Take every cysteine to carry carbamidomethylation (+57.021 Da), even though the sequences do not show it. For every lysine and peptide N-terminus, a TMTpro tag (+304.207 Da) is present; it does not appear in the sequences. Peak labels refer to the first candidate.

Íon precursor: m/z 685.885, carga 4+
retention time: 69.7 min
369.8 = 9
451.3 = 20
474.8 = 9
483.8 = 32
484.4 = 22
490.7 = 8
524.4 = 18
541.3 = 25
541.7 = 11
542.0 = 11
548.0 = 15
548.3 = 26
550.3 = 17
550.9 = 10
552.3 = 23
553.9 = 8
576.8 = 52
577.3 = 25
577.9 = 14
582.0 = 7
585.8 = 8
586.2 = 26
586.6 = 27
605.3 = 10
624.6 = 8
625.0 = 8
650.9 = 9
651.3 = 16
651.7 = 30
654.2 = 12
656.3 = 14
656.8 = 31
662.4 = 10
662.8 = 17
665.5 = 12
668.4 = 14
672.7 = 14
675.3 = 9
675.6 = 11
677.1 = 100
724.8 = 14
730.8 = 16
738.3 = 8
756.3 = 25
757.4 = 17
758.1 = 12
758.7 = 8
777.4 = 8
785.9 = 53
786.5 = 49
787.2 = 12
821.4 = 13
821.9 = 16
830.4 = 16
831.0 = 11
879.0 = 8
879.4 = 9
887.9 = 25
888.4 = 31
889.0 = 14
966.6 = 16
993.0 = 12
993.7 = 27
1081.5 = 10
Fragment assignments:
y1: 451.3
y6++: 483.8
y2: 552.3
b8-H2O++: 576.8
y11+++: 582.0
b8++: 585.8
y4-H2O: 738.3
y4: 756.3
y9++: 785.9
y10++ or b10-H2O++: 821.4
b10++: 830.4
b11++: 888.4
y6: 966.6
b13++: 993.0
y7: 1081.5
Best hit: LIYCSGTAGKDPLGM[Oxidation]TK
Estimated confidence: very strong, 99%
Molecular formula: C102[13C]21H205N23[15N]6O35S2; Taxon: Streptomyces formicae; Observed mass: 2739.511 Da

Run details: In terms of species, the sample is from Streptomyces formicae. Sample conditions: material: whole-cell biomass; medium: SFM agar; time: 5 days growth. Digest: trypsin. Measured on Orbitrap Eclipse (CID). Fragment tolerance: 0.5 m/z.